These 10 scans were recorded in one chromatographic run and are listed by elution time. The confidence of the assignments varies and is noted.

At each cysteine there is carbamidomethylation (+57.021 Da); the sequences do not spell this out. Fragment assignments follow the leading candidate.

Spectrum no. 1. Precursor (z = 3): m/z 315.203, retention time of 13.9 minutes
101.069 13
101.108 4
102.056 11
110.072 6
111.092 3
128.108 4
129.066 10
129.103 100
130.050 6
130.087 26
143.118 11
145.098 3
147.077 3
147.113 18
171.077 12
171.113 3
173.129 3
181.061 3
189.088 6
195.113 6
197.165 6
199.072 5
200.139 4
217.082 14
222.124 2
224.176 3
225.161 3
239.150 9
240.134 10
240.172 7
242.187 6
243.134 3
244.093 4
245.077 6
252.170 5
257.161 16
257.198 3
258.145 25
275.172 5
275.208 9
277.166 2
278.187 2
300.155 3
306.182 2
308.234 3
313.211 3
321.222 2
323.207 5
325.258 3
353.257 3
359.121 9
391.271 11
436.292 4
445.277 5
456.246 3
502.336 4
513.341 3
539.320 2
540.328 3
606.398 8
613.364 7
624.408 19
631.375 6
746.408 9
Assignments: 147.11 (y(1) +K); 275.17 (y(2) +Q); 445.28 (y(4) +GI); 257.20 (b(2) +KK); 129.10 (b(2)^2); 130.09 (y(1)-NH3); 257.16 (y(2)-H2O); 258.15 (y(2)-NH3); 240.17 (b(2)-NH3); 353.26 (b(3)-NH3); 539.32 (b(5)-NH3); 101.11 (a(1)); 300.16 (int. IEG); 102.06 (imm(E))
Proposed sequence: KKIEGIQK (confidence 95%)
Formula: C42H78N12O12; Monoisotopic mass: 942.5862 Da

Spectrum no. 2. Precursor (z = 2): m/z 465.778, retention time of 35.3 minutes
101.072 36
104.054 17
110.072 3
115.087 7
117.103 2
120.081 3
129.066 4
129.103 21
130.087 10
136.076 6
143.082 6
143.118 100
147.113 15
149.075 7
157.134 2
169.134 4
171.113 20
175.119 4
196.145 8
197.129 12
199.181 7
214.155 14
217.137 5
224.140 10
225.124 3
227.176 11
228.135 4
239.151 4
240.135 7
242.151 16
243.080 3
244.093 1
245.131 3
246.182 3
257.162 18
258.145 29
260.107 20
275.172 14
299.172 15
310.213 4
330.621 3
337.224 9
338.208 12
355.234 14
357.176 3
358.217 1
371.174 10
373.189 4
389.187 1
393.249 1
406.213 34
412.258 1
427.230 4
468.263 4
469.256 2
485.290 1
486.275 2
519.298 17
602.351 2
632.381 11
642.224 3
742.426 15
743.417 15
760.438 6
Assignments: 147.11 (y(1) +K); 275.17 (y(2) +Q); 406.21 (y(3) +M); 519.30 (y(4) +I); 632.38 (y(5) +L); 760.44 (y(6) +Q); 171.11 (b(2) +AV); 299.17 (b(3) +Q); 412.26 (b(4) +L); 129.10 (y(1)-H2O); 130.09 (y(1)-NH3); 257.16 (y(2)-H2O); 258.15 (y(2)-NH3); 389.19 (y(3)-NH3); 743.42 (y(6)-NH3); 143.12 (a(2)); 199.18 (int. LI-CO); 214.16 (int. QL-CO); 217.14 (int. IM-CO); 227.18 (int. LI); 228.14 (int. VQ); 242.15 (int. QL); 245.13 (int. IM); 260.11 (int. MQ); 355.23 (int. QLI); 358.22 (int. LIM); 373.19 (int. IMQ); 486.28 (int. QLIM); 101.07 (imm(Q)); 104.05 (imm(M))
Proposed sequence: AVQLIMQK (confidence 99%)
Formula: C41H75N11O11S; Monoisotopic mass: 929.5368 Da

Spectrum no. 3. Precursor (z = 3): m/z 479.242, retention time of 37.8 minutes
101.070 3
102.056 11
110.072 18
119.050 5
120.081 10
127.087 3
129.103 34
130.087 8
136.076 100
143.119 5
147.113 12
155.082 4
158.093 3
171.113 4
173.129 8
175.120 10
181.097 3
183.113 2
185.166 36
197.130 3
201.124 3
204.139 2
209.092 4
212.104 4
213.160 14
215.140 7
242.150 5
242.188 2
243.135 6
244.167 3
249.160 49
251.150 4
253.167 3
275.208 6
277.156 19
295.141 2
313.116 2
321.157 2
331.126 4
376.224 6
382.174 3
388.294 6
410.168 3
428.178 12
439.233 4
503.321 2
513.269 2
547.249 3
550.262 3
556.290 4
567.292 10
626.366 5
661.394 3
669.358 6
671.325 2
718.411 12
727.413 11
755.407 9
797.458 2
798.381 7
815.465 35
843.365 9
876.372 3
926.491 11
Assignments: 147.11 (y(1) +K); 876.37 (y(8)); 277.16 (b(2) +YI); 661.39 (b(6)); 129.10 (y(1)-H2O); 130.09 (y(1)-NH3); 249.16 (a(2)); 110.07 (imm(H)); 136.08 (imm(Y))
Proposed sequence: YIGLLTDSDSSHK (confidence 90%)
Formula: C62H98N16O23; Monoisotopic mass: 1434.6991 Da
Looks chimeric with: YIVIEPGGTDLKK [z=3] - 275.21 (y(2)); 376.22 (b(3)); 388.29 (y(3)); 503.32 (y(4)); 718.41 (y(7)); 815.47 (y(8))

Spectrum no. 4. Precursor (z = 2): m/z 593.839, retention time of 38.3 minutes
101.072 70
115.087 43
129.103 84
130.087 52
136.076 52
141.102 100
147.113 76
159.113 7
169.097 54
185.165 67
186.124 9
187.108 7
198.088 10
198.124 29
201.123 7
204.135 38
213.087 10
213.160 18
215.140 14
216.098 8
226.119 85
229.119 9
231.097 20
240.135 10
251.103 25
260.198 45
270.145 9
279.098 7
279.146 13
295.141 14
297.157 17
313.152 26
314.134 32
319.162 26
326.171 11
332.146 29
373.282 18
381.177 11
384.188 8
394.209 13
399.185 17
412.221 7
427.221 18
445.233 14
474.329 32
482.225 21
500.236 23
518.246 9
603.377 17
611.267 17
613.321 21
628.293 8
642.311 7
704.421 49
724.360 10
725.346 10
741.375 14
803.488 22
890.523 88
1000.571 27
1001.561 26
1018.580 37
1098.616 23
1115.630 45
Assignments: 147.11 (y(1) +K); 260.20 (y(2) +I); 373.28 (y(3) +L); 474.33 (y(4) +T); 603.38 (y(5) +E); 704.42 (y(6) +T); 803.49 (y(7) +V); 890.52 (y(8) +S); 1018.58 (y(9) +Q); 1115.63 (y(10) +P); 169.10 (b(2) +AP); 297.16 (b(3) +Q); 384.19 (b(4) +S); 129.10 (y(1)-H2O); 130.09 (y(1)-NH3); 1000.57 (y(9)-H2O); 1001.56 (y(9)-NH3); 1098.62 (y(10)-NH3); 279.15 (b(3)-H2O); 141.10 (a(2)); 159.11 (int. SV-CO); 187.11 (int. SV); 198.09 (int. QS-H2O); 198.12 (int. PQ-CO); 201.12 (int. VT); 213.09 (int. TE-H2O); 215.14 (int. TL); 216.10 (int. QS); 226.12 (int. PQ); 231.10 (int. TE); 295.14 (int. PQS-H2O); 313.15 (int. PQS); 314.13 (int. TET-H2O); 332.15 (int. TET); 412.22 (int. PQSV); 445.23 (int. TETL); 642.31 (int. PQSVTE); 101.07 (imm(Q))
Proposed sequence: APQSVTETLIK (confidence 99%)
Formula: C52H91N13O18; Monoisotopic mass: 1185.6605 Da

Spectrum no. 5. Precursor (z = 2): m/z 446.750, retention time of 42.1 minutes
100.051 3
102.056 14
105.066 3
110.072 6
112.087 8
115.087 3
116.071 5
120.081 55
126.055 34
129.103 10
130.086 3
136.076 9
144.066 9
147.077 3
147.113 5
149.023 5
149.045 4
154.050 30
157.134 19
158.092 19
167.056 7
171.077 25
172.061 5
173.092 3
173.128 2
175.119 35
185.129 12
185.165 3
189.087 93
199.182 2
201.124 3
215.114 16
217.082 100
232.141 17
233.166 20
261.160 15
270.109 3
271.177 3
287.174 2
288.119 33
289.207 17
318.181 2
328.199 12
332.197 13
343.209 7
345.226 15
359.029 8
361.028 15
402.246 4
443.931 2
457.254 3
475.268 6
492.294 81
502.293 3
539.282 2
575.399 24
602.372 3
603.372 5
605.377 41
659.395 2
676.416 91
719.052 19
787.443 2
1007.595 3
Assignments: 175.12 (y(1) +R); 232.14 (y(2) +G); 345.23 (y(3) +L); 492.29 (y(4) +F); 605.38 (y(5) +I); 676.42 (y(6) +A); 217.08 (b(2) +SE); 288.12 (b(3) +A); 158.09 (y(1)-NH3); 215.11 (y(2)-NH3); 328.20 (y(3)-NH3); 475.27 (y(4)-NH3); 659.40 (y(6)-NH3); 787.44 (y(7)-H2O); 270.11 (b(3)-H2O); 189.09 (a(2)); 157.13 (int. AI-CO); 185.13 (int. AI); 233.17 (int. IF-CO); 261.16 (int. IF); 318.18 (int. FLG); 332.20 (int. AIF); 102.06 (imm(E)); 112.09 (imm(R-NH3)); 120.08 (imm(F))
Proposed sequence: SEAIFLGR (confidence 99%)
Formula: C40H65N11O12; Monoisotopic mass: 891.4814 Da

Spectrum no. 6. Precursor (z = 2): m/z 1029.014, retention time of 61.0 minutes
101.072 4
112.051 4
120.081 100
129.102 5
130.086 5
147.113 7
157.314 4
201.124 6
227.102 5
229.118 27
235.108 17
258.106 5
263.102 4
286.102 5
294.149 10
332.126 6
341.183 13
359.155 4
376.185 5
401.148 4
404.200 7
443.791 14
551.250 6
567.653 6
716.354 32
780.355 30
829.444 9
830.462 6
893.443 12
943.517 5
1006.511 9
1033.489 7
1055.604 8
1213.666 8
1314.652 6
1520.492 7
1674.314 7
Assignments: 147.11 (y(1) +K); 294.15 (y(2) +M(ox)); 551.25 (y(4) +EQ); 893.44 (y(7) +ITQ); 1006.51 (y(8) +L); 229.12 (b(2) +LD); 376.19 (b(3) +F); 780.36 (b(7)); 129.10 (y(1)-H2O); 130.09 (y(1)-NH3); 716.35 (y(6)-CH4SO); 829.44 (y(7)-CH4SO); 1055.60 (y(9)-CH4SO); 1033.49 (b(10)-H2O); 201.12 (a(2)); 235.11 (int. FS); 263.10 (int. DF); 359.16 (int. TQE); 101.07 (imm(Q)); 120.08 (imm(F))
Proposed sequence: LDFSSETGTLLITQEQM(ox)K (confidence 90%)
Formula: C88H145N21O33S; Monoisotopic mass: 2056.0034 Da

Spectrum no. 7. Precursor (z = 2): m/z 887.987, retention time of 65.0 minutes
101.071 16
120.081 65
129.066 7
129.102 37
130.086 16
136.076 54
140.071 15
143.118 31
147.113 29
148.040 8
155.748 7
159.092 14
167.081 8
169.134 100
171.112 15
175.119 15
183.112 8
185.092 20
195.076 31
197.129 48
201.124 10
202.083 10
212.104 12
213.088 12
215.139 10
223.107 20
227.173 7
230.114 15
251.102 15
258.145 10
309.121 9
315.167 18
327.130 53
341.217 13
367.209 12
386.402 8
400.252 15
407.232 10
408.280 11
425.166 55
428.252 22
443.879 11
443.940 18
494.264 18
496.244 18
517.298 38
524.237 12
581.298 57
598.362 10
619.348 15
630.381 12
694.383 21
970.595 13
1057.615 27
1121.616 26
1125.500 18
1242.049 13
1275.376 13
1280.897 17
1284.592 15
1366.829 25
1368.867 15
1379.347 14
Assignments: 147.11 (y(1) +K); 407.23 (y(3) +M(ox)L); 494.26 (y(4) +S); 581.30 (y(5) +S); 694.38 (y(6) +I); 1121.62 (y(10)); 230.11 (b(2) +QT); 129.10 (y(1)-H2O); 130.09 (y(1)-NH3); 517.30 (y(5)-CH4SO); 630.38 (y(6)-CH4SO); 970.60 (y(9)-CH4SO); 1366.83 (y(13)-CH4SO); 212.10 (b(2)-H2O); 213.09 (b(2)-NH3); 327.13 (b(3)-H2O); 425.17 (b(4)-NH3); 524.24 (b(5)-NH3); 101.07 (a(1)); 315.17 (int. LSN); 341.22 (int. NLI); 428.25 (int. LSNL)
Proposed sequence: QTDPVLSNLIISSM(ox)LK (confidence 90%)
Formula: C77H135N19O26S; Monoisotopic mass: 1773.9546 Da

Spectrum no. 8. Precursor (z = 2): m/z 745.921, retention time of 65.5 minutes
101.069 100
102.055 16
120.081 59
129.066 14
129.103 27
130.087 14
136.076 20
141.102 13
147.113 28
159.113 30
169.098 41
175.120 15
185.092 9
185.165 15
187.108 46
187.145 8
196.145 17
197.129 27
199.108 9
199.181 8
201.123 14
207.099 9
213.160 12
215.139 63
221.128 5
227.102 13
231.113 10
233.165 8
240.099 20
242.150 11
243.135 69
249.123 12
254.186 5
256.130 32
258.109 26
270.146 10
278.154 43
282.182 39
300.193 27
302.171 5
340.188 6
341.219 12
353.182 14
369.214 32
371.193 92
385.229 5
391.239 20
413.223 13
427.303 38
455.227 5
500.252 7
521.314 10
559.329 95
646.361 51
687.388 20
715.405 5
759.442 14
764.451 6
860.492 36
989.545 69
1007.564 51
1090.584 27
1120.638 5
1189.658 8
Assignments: 147.11 (y(1) +K); 278.15 (y(2) +M); 391.24 (y(3) +I); 559.33 (y(5) +PA); 646.36 (y(6) +S); 759.44 (y(7) +L); 860.49 (y(8) +T); 1007.56 (y(9) +F); 1120.64 (y(10) +I); 243.14 (b(2) +LE); 371.19 (b(3) +Q); 129.10 (y(1)-H2O); 130.09 (y(1)-NH3); 989.55 (y(9)-H2O); 353.18 (b(3)-H2O); 215.14 (a(2)); 141.10 (int. PA-CO); 169.10 (int. PA); 185.09 (int. SP); 201.12 (int. LS); 221.13 (int. FT-CO); 231.11 (int. FT-H2O); 240.10 (int. EQ-H2O); 242.15 (int. QI); 249.12 (int. FT); 256.13 (int. SPA); 258.11 (int. EQ); 282.18 (int. PAI); 302.17 (int. TLS); 369.21 (int. LSPA); 413.22 (int. PAIM); 102.06 (imm(E)); 120.08 (imm(F))
Proposed sequence: LEQIFTLSPAIMK (confidence 99%)
Formula: C69H115N15O19S; Monoisotopic mass: 1489.8214 Da

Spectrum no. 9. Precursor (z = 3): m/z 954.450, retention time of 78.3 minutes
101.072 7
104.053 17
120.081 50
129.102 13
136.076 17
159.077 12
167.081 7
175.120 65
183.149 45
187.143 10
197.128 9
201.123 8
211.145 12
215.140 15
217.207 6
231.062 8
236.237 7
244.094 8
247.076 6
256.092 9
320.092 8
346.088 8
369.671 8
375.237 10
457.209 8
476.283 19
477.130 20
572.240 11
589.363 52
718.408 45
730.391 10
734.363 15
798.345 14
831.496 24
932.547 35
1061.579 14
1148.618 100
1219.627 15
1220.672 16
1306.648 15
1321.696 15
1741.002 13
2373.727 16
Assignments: 175.12 (y(1) +R); 375.24 (y(3) +TV); 476.28 (y(4) +T); 589.36 (y(5) +L); 718.41 (y(6) +E); 831.50 (y(7) +L); 932.55 (y(8) +T); 1061.58 (y(9) +E); 1148.62 (y(10) +S); 798.35 (b(7)); 159.08 (int. AS); 183.15 (int. PI-CO); 187.14 (int. TL-CO); 197.13 (int. TL-H2O); 201.12 (int. TV); 211.15 (int. PI); 215.14 (int. TL); 231.06 (int. DD); 244.09 (int. ADG); 247.08 (int. MD); 320.09 (int. DGM(ox)); 346.09 (int. DDD); 457.21 (int. PIMD); 477.13 (int. MDDD); 572.24 (int. PIMDD); 104.05 (imm(M)); 120.08 (imm(F))
Proposed sequence: LADGM(ox)FFPIMDDDASASETLELTTVR (confidence 85%)
Formula: C123H193N29O45S2; Monoisotopic mass: 2860.3147 Da

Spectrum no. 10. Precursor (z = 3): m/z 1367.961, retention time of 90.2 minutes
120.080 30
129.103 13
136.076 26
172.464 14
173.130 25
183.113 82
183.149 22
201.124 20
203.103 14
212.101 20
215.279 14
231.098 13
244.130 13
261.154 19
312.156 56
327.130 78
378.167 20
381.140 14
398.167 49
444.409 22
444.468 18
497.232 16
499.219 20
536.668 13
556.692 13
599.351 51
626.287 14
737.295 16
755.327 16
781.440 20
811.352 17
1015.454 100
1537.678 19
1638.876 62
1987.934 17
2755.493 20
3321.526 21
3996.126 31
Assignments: 261.15 (y(2) +NK); 755.33 (y(6)); 378.17 (y(6)^2); 1015.45 (y(8) +PY); 626.29 (y(10)^2 +HV); 201.12 (b(2) +VT); 244.13 (y(2)-NH3); 499.22 (y(8)-H2O^2); 1987.93 (y(16)-H2O); 183.11 (b(2)-H2O); 312.16 (b(3)-H2O); 173.13 (a(2)); 212.10 (int. PN); 327.13 (int. PND); 497.23 (int. PNDAV); 120.08 (imm(F)); 136.08 (imm(Y))
Proposed sequence: VTEFTDYVTPNDAVETGEQFANFFQHVPYMDTFNK (confidence 60%)

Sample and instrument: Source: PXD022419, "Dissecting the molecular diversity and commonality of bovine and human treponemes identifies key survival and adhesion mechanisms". Sample details: material: cell pellet. Protein digestion was performed with trypsin. Data acquired on Q Exactive.